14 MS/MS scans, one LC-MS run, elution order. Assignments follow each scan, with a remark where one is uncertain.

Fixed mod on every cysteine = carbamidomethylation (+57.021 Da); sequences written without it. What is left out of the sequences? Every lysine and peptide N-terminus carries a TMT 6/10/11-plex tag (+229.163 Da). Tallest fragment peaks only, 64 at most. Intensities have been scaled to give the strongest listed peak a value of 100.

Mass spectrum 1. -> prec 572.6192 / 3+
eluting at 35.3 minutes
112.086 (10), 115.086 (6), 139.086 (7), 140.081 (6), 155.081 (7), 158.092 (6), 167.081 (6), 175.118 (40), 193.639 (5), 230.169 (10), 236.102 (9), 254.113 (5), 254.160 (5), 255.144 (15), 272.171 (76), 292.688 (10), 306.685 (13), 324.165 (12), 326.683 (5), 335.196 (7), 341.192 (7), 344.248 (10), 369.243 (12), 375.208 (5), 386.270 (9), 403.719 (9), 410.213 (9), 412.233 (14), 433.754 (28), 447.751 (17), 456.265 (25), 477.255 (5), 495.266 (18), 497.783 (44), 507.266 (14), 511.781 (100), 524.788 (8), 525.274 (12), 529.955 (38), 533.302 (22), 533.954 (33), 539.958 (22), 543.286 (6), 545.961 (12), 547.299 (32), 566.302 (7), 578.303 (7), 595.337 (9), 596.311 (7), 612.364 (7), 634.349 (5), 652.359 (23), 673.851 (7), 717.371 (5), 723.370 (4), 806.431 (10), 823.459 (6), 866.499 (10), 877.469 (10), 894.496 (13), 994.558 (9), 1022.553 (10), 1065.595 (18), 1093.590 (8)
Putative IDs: {"RPEGPGAQAPSS(ph)PR": 0.98}
Fragment assignments:
Imm-R-NH3 112.086
internal GP 155.081
y1-NH3+ 158.092
y1+ 175.118
b1++ 193.639
tag ion 230.169
y2-H2O+ 254.160
y2-NH3+ 255.144
y2+ 272.171
b3++ 306.685
b4-NH3++ 326.683
b4++ 335.196
y3-H3PO4+ 341.192
b5-NH3++ 375.208
b1+ 386.270
b6-NH3++ 403.719
b6++ 412.233
b7++ 447.751
b8++ 511.781
y5-H3PO4+ 525.274
parent-H3PO4+++ 539.958
b9++ 547.299
b3-NH3+ 595.337
y6-H3PO4+ 596.311
b3+ 612.364
b4-NH3+ 652.359
b12-H3PO4++ 673.851
b6-NH3+ 806.431
b6+ 823.459
a7+ 866.499
b7-NH3+ 877.469
b7+ 894.496
a8+ 994.558
b8+ 1022.553
a9+ 1065.595
b9+ 1093.590

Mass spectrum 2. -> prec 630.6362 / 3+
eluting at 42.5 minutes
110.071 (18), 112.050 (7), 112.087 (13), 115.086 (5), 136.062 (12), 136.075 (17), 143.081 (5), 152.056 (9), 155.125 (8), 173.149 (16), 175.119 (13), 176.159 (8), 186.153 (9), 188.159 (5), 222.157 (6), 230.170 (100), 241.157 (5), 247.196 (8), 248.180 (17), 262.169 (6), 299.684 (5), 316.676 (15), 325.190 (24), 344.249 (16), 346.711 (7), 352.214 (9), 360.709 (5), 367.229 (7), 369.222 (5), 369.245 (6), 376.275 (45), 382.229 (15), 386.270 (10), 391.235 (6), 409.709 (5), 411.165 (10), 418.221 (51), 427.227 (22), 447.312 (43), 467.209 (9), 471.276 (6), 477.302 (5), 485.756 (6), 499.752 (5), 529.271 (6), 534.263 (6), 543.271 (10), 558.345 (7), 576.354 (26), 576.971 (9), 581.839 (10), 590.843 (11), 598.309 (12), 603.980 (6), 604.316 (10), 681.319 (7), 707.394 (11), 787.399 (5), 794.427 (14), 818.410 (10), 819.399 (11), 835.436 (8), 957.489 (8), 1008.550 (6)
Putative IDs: {"HRGS(ph)ADYSMEAK": 0.99}
Fragment assignments:
Imm-H 110.071
Imm-R-NH3 112.087
Imm-Y 136.075
tag ion 230.170
b2++ 262.169
b4-H3PO4++ 325.190
b5-H3PO4++ 360.709
b1+ 367.229
y1+ 376.275
b6-H3PO4++ 418.221
y2+ 447.312
b6++ 467.209
b7-H3PO4++ 499.752
b8-H3PO4++ 543.271
y3-H2O+ 558.345
y3+ 576.354
y4+ 707.394
y5+ 794.427
b6-H3PO4+ 835.436
y6+ 957.489

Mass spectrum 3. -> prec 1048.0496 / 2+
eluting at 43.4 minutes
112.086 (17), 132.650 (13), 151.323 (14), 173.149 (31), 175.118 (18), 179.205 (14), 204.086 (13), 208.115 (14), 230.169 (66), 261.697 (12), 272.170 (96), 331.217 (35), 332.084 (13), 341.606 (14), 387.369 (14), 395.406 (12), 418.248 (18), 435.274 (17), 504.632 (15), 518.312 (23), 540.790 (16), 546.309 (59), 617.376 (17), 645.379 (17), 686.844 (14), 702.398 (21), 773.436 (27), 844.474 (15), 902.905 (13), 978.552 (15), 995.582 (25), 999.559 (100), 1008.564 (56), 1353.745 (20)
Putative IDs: {"TSQVGAASAPAKES(ph)PR": 0.98}
Fragment assignments:
Imm-R-NH3 112.086
y1+ 175.118
tag ion 230.169
y2+ 272.170
b1+ 331.217
b2+ 418.248
a3+ 518.312
b3+ 546.309
b4+ 645.379
b5+ 702.398
b6+ 773.436
b7+ 844.474
y7-H3PO4+ 995.582

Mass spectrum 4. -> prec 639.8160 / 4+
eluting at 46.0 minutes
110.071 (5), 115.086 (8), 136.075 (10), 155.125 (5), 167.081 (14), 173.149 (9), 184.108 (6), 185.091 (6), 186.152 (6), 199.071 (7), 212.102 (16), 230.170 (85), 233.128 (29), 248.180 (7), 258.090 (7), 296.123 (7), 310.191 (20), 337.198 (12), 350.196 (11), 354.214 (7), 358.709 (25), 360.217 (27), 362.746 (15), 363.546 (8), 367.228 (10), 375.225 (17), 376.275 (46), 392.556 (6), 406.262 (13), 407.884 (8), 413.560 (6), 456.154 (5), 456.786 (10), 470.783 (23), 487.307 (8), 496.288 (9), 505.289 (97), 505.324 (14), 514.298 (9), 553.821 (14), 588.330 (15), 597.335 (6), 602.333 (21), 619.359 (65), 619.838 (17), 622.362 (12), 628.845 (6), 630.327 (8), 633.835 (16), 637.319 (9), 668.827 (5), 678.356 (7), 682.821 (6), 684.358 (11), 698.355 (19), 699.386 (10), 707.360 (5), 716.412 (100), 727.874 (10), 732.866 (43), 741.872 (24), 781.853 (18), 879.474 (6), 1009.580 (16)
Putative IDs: {"HKSES(ph)PCESPYPNEK": 0.99}
Fragment assignments:
Imm-H 110.071
Imm-Y 136.075
internal SP-H2O 167.081
internal PN-CO 184.108
internal SP 185.091
internal PN 212.102
tag ion 230.170
internal PC 258.090
y4-NH3++ 350.196
y4++ 358.709
b2++ 362.746
b1+ 367.228
y1+ 376.275
b3++ 406.262
b4++ 470.783
y2-H2O+ 487.307
b5-H3PO4++ 505.289
b6-H3PO4++ 553.821
y3-NH3+ 602.333
y3+ 619.359
b7-H3PO4++ 633.835
b7++ 682.821
b8-H3PO4++ 698.355
y4-NH3+ 699.386
y4+ 716.412
b9-H3PO4++ 741.872
b9-H2O++ 781.853
y5+ 879.474
b5-H3PO4+ 1009.580

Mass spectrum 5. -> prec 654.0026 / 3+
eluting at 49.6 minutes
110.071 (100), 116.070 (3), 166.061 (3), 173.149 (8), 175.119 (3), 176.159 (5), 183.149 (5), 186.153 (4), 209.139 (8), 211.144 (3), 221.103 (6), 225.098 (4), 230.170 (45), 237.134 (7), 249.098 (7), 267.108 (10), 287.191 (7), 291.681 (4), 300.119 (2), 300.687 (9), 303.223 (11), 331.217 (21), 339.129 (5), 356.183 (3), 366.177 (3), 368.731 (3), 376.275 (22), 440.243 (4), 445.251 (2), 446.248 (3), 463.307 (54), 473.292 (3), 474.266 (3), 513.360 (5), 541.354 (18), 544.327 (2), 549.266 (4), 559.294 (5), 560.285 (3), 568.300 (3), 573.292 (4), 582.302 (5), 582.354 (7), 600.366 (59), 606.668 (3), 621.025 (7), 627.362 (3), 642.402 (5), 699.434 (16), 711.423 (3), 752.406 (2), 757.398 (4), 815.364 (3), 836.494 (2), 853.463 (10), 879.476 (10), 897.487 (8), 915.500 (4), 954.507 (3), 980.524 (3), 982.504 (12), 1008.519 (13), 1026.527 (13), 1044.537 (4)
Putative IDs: {"TPLTS(ph)ADEHVHSK": 0.95}
Fragment assignments:
Imm-H 110.071
internal PL-CO 183.149
internal HV-CO 209.139
internal PL 211.144
internal HS 225.098
tag ion 230.170
internal HV 237.134
internal EH-H2O 249.098
internal EH 267.108
y3-H2O++ 291.681
y3++ 300.687
a1+ 303.223
b1+ 331.217
internal EHV 366.177
y1+ 376.275
y2+ 463.307
y6-H2O++ 474.266
a3+ 513.360
b3+ 541.354
b9-H3PO4++ 582.302
y3-H2O+ 582.354
y3+ 600.366
b4+ 642.402
y4+ 699.434
b5-H3PO4+ 711.423
y5+ 836.494
b7-H3PO4+ 897.487
b8-H3PO4+ 1026.527

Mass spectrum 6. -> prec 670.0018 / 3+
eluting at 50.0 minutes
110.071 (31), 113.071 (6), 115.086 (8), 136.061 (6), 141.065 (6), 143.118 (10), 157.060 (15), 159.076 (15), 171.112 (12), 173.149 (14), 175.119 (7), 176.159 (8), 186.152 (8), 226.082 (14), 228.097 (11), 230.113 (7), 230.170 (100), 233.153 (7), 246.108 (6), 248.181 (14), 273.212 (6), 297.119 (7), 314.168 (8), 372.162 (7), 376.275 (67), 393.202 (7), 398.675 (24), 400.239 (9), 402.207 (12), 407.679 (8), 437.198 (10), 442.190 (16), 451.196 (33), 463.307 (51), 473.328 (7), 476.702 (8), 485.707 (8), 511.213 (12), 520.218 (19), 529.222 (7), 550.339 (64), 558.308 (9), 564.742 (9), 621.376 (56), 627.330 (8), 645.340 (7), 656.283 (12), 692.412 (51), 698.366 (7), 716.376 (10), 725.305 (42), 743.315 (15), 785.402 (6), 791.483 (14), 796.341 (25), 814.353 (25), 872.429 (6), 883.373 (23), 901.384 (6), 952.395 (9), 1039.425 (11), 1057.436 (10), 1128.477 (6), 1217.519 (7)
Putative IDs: {"TS(ph)TGSASSSAAVAASSK": 0.65, "TST(ph)GSASSSAAVAASSK": 0.20, "T(ph)STGSASSSAAVAASSK": 0.15}
Same sequence; the site is what is uncertain.
Fragment assignments (top candidate):
internal TG-H2O 141.065
internal AV-CO 143.118
internal TG 159.076
internal AV 171.112
internal TGS-H2O 228.097
internal SAA 230.113
tag ion 230.170
internal TGS 246.108
y1+ 376.275
b2-H3PO4+ 400.239
y2+ 463.307
y3+ 550.339
b4-H3PO4+ 558.308
y4+ 621.376
b5-H3PO4+ 645.340
b4+ 656.283
y5+ 692.412
b6-H3PO4+ 716.376
b5-H2O+ 725.305
b5+ 743.315
y6+ 791.483
b6-H2O+ 796.341
b6+ 814.353
b7-H2O+ 883.373
b7+ 901.384
b9-H2O+ 1057.436
b10-H2O+ 1128.477
b11+ 1217.519

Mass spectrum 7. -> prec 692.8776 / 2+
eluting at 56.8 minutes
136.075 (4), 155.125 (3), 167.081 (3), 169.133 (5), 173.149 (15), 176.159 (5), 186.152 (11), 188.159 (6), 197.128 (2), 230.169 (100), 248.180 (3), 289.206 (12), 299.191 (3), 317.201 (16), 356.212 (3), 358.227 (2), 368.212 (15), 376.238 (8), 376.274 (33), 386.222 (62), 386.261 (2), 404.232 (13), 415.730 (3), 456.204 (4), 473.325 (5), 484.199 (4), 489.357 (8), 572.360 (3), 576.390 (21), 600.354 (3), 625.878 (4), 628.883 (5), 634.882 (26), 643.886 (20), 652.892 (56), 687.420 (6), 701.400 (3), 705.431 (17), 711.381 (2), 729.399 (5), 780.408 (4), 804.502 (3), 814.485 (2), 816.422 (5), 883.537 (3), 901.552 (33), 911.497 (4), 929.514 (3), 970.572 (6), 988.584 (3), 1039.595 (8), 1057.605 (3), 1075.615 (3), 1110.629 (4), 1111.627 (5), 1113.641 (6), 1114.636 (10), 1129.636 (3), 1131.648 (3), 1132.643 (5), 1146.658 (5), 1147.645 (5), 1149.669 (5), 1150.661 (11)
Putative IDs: {"SS(ph)PVESLK": 0.98}
Fragment assignments:
tag ion 230.169
a1+ 289.206
b1+ 317.201
y1+ 376.274
b2-H3PO4+ 386.222
a2+ 456.204
b2+ 484.199
y2+ 489.357
y3+ 576.390
parent-H3PO4++ 643.886
y4-H2O+ 687.420
y4+ 705.431
b5-H3PO4+ 711.381
y5+ 804.502
y6-H2O+ 883.537
y6+ 901.552
b7-H3PO4+ 911.497
y7-H3PO4+ 970.572

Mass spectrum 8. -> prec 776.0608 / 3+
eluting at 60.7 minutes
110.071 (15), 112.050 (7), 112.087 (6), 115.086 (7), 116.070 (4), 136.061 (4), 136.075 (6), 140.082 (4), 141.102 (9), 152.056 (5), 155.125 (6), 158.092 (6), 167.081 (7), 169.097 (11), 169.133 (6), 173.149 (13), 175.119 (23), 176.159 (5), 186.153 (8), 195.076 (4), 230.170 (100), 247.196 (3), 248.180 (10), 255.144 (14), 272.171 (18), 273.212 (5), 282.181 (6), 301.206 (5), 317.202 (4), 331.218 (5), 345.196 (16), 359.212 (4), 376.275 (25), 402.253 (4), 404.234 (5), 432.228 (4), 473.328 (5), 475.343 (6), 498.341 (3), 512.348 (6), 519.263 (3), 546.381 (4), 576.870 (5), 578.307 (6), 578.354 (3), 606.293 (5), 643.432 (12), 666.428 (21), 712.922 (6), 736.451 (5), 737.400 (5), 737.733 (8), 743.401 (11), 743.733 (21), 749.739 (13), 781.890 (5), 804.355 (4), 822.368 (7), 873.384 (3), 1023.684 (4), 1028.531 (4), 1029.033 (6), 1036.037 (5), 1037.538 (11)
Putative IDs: {"DSSSTDS(ph)ANEKPALIPR": 0.55, "DSSST(ph)DSANEKPALIPR": 0.40}
Same sequence; the site is what is uncertain.
Fragment assignments (top candidate):
Imm-R-NH3 112.087
y1-NH3+ 158.092
y1+ 175.119
tag ion 230.170
y2-NH3+ 255.144
y2+ 272.171
internal PAL 282.181
a1+ 317.202
b1+ 345.196
a2+ 404.234
b2+ 432.228
y4+ 498.341
y7++ 512.348
b3+ 519.263
y8++ 576.870
b4+ 606.293
y6+ 666.428
parent-H3PO4+++ 743.401
parent-H3PO4+++ isotope 743.733
b11-H3PO4++ 781.890
b6-H2O+ 804.355
b6+ 822.368
y7+ 1023.684

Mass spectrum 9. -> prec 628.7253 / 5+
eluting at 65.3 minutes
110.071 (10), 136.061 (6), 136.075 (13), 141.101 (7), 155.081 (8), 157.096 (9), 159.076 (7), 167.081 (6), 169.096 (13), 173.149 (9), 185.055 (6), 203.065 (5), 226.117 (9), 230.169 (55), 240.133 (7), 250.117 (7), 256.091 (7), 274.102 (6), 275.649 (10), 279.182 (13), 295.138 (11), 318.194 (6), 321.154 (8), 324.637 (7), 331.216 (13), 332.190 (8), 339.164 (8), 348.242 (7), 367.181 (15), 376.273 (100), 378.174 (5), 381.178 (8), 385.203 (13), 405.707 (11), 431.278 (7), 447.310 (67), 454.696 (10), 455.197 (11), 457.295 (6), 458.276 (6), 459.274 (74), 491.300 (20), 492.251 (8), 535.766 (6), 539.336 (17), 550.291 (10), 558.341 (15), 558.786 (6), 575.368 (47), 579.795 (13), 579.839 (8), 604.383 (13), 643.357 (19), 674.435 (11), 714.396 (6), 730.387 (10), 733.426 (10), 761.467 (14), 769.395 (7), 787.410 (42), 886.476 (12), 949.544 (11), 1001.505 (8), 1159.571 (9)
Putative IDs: {"TQPSSGVDSAVGTLPATS(ph)PQSTSVQAK": 0.40, "TQPSSGVDS(ph)AVGTLPATSPQSTSVQAK": 0.35, "TQPSSGVDSAVGT(ph)LPATSPQSTSVQAK": 0.10, "TQPSSGVDSAVGTLPAT(ph)SPQSTSVQAK": 0.10}
Same sequence; the site is what is uncertain.
Fragment assignments (top candidate):
internal PA-CO 141.101
internal GV 157.096
internal SA 159.076
internal PA 169.096
internal DS-H2O 185.055
internal DS 203.065
internal QP 226.117
tag ion 230.169
internal DSA-H2O 256.091
internal DSA 274.102
b1+ 331.216
y1+ 376.273
a2+ 431.278
y2+ 447.310
b2+ 459.274
y3-NH3+ 558.341
y3+ 575.368
b4+ 643.357
y4+ 674.435
b5+ 730.387
y5+ 761.467
b6-H2O+ 769.395
b6+ 787.410
b7+ 886.476
y7+ 949.544
b8+ 1001.505
b10+ 1159.571

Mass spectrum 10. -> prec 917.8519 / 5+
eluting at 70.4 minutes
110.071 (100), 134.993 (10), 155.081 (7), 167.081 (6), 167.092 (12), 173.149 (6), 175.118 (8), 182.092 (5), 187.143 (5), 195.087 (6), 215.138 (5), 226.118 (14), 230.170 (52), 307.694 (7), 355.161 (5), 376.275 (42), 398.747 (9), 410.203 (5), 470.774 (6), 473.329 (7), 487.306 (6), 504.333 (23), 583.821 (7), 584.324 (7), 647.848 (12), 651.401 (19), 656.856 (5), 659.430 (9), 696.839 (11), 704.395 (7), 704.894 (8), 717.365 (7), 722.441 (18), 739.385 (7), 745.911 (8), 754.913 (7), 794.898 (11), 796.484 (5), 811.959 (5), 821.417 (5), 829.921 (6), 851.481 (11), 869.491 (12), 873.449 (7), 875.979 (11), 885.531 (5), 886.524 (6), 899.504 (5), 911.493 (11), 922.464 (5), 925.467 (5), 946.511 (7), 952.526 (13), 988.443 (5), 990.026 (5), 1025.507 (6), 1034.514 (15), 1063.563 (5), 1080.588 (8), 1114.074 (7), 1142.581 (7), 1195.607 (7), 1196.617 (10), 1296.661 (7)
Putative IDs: {"VERLS(ph)SGPEQITLEASSTEGHPGAPSPQHTDQTEAFQK": 0.90, "VERLSS(ph)GPEQITLEASSTEGHPGAPSPQHTDQTEAFQK": 0.10}
Same sequence; the site is what is uncertain.
Fragment assignments (top candidate):
Imm-H 110.071
internal GP 155.081
internal GH-CO 167.092
internal IT-CO 187.143
internal GH 195.087
internal IT 215.138
internal PQ 226.118
tag ion 230.170
b3++ 307.694
internal PEQ 355.161
y1+ 376.275
b5-H3PO4++ 398.747
internal PSPQ 410.203
b7-H3PO4++ 470.774
y2-NH3+ 487.306
y2+ 504.333
b9-H3PO4++ 583.821
b9-H3PO4++ isotope 584.324
b10-H3PO4++ 647.848
y3+ 651.401
b10++ 696.839
b11-H3PO4++ 704.395
b11-H3PO4++ isotope 704.894
y10++ 717.365
y4+ 722.441
b12-H3PO4++ 754.913
b12-H2O++ 794.898
b5-H3PO4+ 796.484
y12++ 829.921
y5+ 851.481
b14-H3PO4++ 875.979
b15-H3PO4++ 911.493
y6+ 952.526
y17-H2O++ 1025.507
y17++ 1034.514
y7-NH3+ 1063.563
y7+ 1080.588
y8+ 1195.607
y8+ isotope 1196.617
y9+ 1296.661

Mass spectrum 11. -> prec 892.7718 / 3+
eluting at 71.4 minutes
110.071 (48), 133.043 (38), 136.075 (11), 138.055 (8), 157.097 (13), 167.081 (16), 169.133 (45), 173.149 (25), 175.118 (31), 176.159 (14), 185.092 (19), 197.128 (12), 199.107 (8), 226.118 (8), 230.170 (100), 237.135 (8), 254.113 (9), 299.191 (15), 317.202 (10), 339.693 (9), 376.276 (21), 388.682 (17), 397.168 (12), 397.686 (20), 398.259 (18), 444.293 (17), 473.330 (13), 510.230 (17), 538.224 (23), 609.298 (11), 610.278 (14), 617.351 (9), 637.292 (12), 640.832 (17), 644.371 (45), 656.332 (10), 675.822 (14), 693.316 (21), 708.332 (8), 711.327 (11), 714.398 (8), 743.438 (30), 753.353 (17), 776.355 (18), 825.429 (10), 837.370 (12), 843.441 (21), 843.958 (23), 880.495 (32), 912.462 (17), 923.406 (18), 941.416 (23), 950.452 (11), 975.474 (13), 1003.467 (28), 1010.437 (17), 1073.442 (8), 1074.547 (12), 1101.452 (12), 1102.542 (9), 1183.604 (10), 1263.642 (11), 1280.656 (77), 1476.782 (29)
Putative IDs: {"S(ph)VNTTECVPVPSSEHVAEIVGR": 0.99}
Fragment assignments:
Imm-H 110.071
Imm-C(cam) 133.043
internal VG 157.097
internal PS-H2O 167.081
internal VP-CO 169.133
y1+ 175.118
internal PS 185.092
internal VP 197.128
tag ion 230.170
internal HV 237.135
b1+ 397.168
b2-H3PO4+ 398.259
y4+ 444.293
internal PSSEH 538.224
b3+ 610.278
internal PSSEHV 637.292
y12++ 640.832
y6+ 644.371
b4-H2O+ 693.316
b4+ 711.327
b5-H3PO4+ 714.398
y7+ 743.438
b6-H3PO4+ 843.441
y8+ 880.495
b6-H2O+ 923.406
b6+ 941.416
b7-H3PO4+ 1003.467
b7+ 1101.452
b8-H3PO4+ 1102.542
y11+ 1183.604
y12+ 1280.656
y14+ 1476.782

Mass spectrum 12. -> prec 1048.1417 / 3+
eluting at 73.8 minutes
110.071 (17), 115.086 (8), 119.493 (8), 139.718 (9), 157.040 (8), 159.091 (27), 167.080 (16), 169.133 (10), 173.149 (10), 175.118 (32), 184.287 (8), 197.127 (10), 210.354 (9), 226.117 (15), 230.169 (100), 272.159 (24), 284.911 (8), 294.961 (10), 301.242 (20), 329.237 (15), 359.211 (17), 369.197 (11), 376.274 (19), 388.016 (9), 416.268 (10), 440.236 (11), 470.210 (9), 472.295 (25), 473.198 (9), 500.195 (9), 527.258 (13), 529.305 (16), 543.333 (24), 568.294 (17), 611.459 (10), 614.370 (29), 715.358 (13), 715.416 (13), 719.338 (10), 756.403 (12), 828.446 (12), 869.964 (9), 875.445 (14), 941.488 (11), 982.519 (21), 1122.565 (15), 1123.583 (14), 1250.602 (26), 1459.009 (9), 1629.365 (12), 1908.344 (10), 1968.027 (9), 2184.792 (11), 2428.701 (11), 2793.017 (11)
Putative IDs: {"EIAATCSGTEWGQSSGAAS(ph)PGLFQAGHR": 0.85}
Fragment assignments:
Imm-H 110.071
Imm-W 159.091
y1+ 175.118
tag ion 230.169
b1+ 359.211
y3+ 369.197
y4+ 440.236
b2+ 472.295
b3+ 543.333
y5+ 568.294
b4+ 614.370
y6+ 715.358
b5+ 715.416
y7+ 828.446
b6+ 875.445
y9+ 982.519

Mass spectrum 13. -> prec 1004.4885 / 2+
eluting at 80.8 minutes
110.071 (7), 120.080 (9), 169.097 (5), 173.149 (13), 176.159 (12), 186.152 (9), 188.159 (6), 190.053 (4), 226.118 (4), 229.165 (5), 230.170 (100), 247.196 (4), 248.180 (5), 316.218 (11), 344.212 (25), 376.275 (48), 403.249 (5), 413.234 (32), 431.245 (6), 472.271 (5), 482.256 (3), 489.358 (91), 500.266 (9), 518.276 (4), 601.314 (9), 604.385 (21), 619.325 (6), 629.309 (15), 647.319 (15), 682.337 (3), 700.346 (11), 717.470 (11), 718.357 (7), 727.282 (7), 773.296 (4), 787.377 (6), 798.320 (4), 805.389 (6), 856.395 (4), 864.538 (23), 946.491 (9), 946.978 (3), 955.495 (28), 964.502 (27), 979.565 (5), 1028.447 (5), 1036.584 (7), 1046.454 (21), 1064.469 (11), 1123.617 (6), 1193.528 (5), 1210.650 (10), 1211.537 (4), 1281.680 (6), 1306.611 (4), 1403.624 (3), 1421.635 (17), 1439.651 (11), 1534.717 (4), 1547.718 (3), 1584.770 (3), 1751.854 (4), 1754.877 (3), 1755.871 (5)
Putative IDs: {"NSS(ph)EASSGDFLDLK": 0.85, "NS(ph)SEASSGDFLDLK": 0.10}
Same sequence; the site is what is uncertain.
Fragment assignments (top candidate):
Imm-F 120.080
tag ion 230.170
a1+ 316.218
b1+ 344.212
y1+ 376.275
a2+ 403.249
b2-H2O+ 413.234
b2+ 431.245
y2+ 489.358
b3-H3PO4+ 500.266
y3+ 604.385
b4-H3PO4+ 629.309
b5-H3PO4+ 700.346
y4+ 717.470
b4+ 727.282
b6-H3PO4+ 787.377
b5+ 798.320
y5+ 864.538
parent-H3PO4++ 955.495
y6+ 979.565
y7+ 1036.584
b9-H3PO4+ 1046.454
y8+ 1123.617
b10-H3PO4+ 1193.528
y9+ 1210.650
y10+ 1281.680
b11-H3PO4+ 1306.611
b12-H3PO4+ 1421.635
b13-H3PO4+ 1534.717

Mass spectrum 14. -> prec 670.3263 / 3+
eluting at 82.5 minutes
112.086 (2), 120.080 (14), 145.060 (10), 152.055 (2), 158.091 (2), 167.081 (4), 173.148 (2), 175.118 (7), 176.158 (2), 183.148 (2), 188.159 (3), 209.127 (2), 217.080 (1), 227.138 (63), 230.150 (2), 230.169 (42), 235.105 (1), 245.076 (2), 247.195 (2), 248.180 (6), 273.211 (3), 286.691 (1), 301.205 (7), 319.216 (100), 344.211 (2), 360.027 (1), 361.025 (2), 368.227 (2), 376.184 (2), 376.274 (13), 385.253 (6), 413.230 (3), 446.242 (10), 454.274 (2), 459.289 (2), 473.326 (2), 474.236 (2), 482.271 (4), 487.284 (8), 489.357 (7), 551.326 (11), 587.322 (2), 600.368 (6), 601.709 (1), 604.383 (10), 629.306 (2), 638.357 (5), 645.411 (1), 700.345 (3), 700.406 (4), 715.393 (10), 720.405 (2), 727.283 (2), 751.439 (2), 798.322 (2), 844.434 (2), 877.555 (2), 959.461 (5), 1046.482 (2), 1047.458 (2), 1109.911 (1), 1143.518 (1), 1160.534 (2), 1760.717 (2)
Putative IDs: {"AWLDEDSNLSPS(ph)PLR": 0.85, "AWLDEDSNLS(ph)PSPLR": 0.10}
Same sequence; the site is what is uncertain.
Fragment assignments (top candidate):
Imm-R-NH3 112.086
y1-NH3+ 158.091
y1+ 175.118
tag ion 230.169
a1+ 273.211
b1+ 301.205
y3-NH3+ 368.227
y3+ 385.253
y4-H3PO4+ 454.274
a2+ 459.289
b2+ 487.284
y5-H3PO4+ 551.326
b3+ 600.368
y6-H3PO4+ 638.357
b4+ 715.393
y7-H3PO4+ 751.439
b5+ 844.434
b6+ 959.461
b7+ 1046.482
b8-NH3+ 1143.518
b8+ 1160.534

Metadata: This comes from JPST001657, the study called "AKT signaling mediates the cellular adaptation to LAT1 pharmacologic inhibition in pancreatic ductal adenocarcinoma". The origin of the sample is Homo sapiens. The proteins were cleaved with trypsin. Acquisition instrument: Q Exactive.